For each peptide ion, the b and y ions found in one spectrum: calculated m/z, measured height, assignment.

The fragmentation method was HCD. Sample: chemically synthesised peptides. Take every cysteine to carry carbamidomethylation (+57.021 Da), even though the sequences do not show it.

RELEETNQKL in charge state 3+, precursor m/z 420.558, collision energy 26
```
132.102(32) [y1+]
251.653(15) [y4++]
286.151(26) [b2+]
388.255(14) [y3+]
399.235(84) [b3+]
502.298(24) [y4+]
528.278(100) [b4+]
603.346(28) [y5+]
657.320(65) [b5+]
732.389(24) [y6+]
```

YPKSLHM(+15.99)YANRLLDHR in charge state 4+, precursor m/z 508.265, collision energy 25
```
175.119(17) [y1+]
261.123(10) [b2+]
312.178(100) [y2+]
327.190(1) [y5++]
363.700(23) [b6++]
389.218(2) [b3+]
435.556(9) [y10+++]
437.218(17) [b7++]
459.896(4) [b11+++]
462.262(1) [y7++]
476.250(3) [b4+]
481.242(8) [y11+++]
497.781(8) [y8++]
518.750(4) [b8++]
518.937(2) [y12+++]
547.947(9) [y13+++]
573.628(89) [b14+++]
579.312(22) [y9++]
589.334(3) [b5+]
590.646(39) [y14+++]
619.314(6) [b15+++]
622.997(81) [y15+++]
652.830(21) [y10++]
721.359(8) [y11++]
726.393(5) [b6+]
821.418(6) [y13++]
859.938(3) [b14++]
```

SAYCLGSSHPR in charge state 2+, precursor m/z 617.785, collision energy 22
```
159.076(5) [b2+]
175.119(5) [y1+]
272.172(39) [y2+]
409.231(8) [y3+]
457.219(24) [y8++]
482.170(10) [b4+]
496.263(9) [y4+]
538.751(100) [y9++]
574.269(6) [y10++]
583.295(7) [y5+]
640.316(80) [y6+]
753.400(40) [y7+]
913.431(38) [y8+]
963.399(28) [b9+]
```

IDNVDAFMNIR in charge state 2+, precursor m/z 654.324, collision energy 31
```
175.119(23) [y1+]
229.118(23) [b2+]
288.203(5) [y2+]
343.161(40) [b3+]
402.246(8) [y3+]
442.230(4) [b4+]
533.286(17) [y4+]
557.257(4) [b5+]
597.782(1) [y10++]
628.294(2) [b6+]
680.355(33) [y5+]
751.392(46) [y6+]
866.419(100) [y7+]
965.487(17) [y8+]
1079.530(17) [y9+]
1194.557(19) [y10+]
```

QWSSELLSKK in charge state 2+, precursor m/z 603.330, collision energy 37
```
147.113(80) [y1+]
275.208(39) [y2+]
315.145(12) [b2+]
362.240(84) [y3+]
402.745(7) [y7++]
446.261(13) [y8++]
475.324(50) [y4+]
530.277(17) [b9++]
588.408(45) [y5+]
717.451(30) [y6+]
804.483(42) [y7+]
891.515(100) [y8+]
1059.547(8) [b9+]
1077.594(10) [y9+]
```

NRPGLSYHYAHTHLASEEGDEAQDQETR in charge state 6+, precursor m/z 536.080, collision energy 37
```
175.119(59) [y1+]
271.151(25) [b2+]
276.167(88) [y2+]
387.193(18) [b10+++]
405.209(62) [y3+]
425.226(17) [b4+]
463.236(75) [b8++]
512.248(69) [b13+++]
533.268(59) [y4+]
538.310(15) [b5+]
544.767(33) [b9++]
549.943(33) [b14+++]
573.622(35) [b15+++]
580.286(32) [b10++]
602.633(13) [b16+++]
625.342(32) [b6+]
645.647(13) [b17+++]
648.295(69) [y5+]
648.815(38) [b11++]
688.661(8) [b18+++]
699.339(41) [b12++]
746.010(12) [b20+++]
767.869(41) [b13++]
776.353(34) [y6+]
788.405(84) [b7+]
824.411(20) [b14++]
847.390(22) [y7+]
859.929(22) [b15++]
925.464(100) [b8+]
976.433(6) [y8+]
1159.564(14) [b10+]
```

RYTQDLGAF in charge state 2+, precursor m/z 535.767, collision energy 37
```
166.086(78) [y1+]
237.123(10) [y2+]
275.143(2) [b4++]
294.145(1) [y3+]
320.172(4) [b2+]
332.656(3) [b5++]
389.198(1) [b6++]
417.709(1) [b7++]
421.219(5) [b3+]
453.227(1) [b8++]
549.278(8) [b4+]
664.305(100) [b5+]
777.389(8) [b6+]
834.410(59) [b7+]
905.448(16) [b8+]
```

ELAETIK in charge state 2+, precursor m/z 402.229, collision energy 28
```
147.113(27) [y1+]
243.134(3) [b2+]
260.197(11) [y2+]
281.166(13) [y5++]
337.708(3) [y6++]
361.245(44) [y3+]
490.287(34) [y4+]
561.324(100) [y5+]
674.408(3) [y6+]
```

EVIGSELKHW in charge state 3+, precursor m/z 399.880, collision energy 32
```
205.097(28) [y1+]
229.118(5) [b2+]
292.171(4) [y4++]
342.156(90) [y2+]
356.692(6) [y5++]
400.208(36) [y6++]
428.719(100) [y7++]
470.251(24) [y3+]
485.261(18) [y8++]
497.272(2) [b9++]
583.335(30) [y4+]
712.378(17) [y5+]
799.410(10) [y6+]
856.431(40) [y7+]
```

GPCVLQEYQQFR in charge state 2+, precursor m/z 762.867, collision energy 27
```
155.081(12) [b2+]
175.119(12) [y1+]
315.112(77) [b3+]
322.187(16) [y2+]
414.181(41) [b4+]
450.246(20) [y3+]
527.265(30) [b5+]
578.305(24) [y4+]
605.814(1) [y9++]
655.323(10) [b6+]
685.830(2) [y10++]
734.356(9) [y11++]
741.368(46) [y5+]
784.366(8) [b7+]
870.410(59) [y6+]
947.429(4) [b8+]
998.469(93) [y7+]
1075.488(3) [b9+]
1111.553(100) [y8+]
1203.546(2) [b10+]
1210.621(32) [y9+]
1350.615(2) [b11+]
1370.652(15) [y10+]
```